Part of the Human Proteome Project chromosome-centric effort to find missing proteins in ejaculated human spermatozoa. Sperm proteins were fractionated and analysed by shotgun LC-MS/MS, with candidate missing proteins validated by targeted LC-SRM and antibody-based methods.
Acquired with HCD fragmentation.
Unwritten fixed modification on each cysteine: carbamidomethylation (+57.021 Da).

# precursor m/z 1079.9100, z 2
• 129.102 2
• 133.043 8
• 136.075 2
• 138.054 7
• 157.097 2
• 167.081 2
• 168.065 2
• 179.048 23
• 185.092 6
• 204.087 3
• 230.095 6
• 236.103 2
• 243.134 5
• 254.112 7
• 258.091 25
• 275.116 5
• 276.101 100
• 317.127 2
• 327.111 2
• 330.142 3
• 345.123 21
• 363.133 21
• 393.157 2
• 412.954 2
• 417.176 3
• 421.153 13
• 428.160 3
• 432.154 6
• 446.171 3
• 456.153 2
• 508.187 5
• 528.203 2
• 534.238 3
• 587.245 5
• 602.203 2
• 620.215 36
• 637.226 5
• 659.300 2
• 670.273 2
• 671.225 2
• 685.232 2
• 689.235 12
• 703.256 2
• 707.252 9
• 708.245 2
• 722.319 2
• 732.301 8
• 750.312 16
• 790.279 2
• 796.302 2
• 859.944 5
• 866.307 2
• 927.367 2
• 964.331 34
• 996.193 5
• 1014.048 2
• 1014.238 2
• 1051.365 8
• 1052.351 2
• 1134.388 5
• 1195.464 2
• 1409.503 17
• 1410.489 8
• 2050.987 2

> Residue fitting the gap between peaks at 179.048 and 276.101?
The two peaks differ by 97.053; this matches proline (P), residue mass 97.053.

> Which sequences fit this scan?
IESPCYPCTSPCSPCSPC [fairly confident, 90%]

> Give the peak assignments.
133.04 imm C(cam), 136.08 imm Y, 157.10 internal-SP-CO, 167.08 internal-SP-H2O, 179.05 y1, 185.09 internal-SP, 243.13 b2, 258.09 y2-H2O, 276.10 y2, 345.12 y3-H2O, 363.13 y3, 421.15 internal-PCY, 432.15 internal-SPCS, 446.17 internal-PCTS, 508.19 internal-SPCY, 587.25 b5, 602.20 y5-H2O, 620.22 y5, 689.24 y6-H2O, 703.26 internal-PCTSPC, 707.25 y6, 722.32 a6, 732.30 b6-H2O, 750.31 b6, 964.33 y8, 1051.37 y9, 1195.46 b10, 1409.50 y12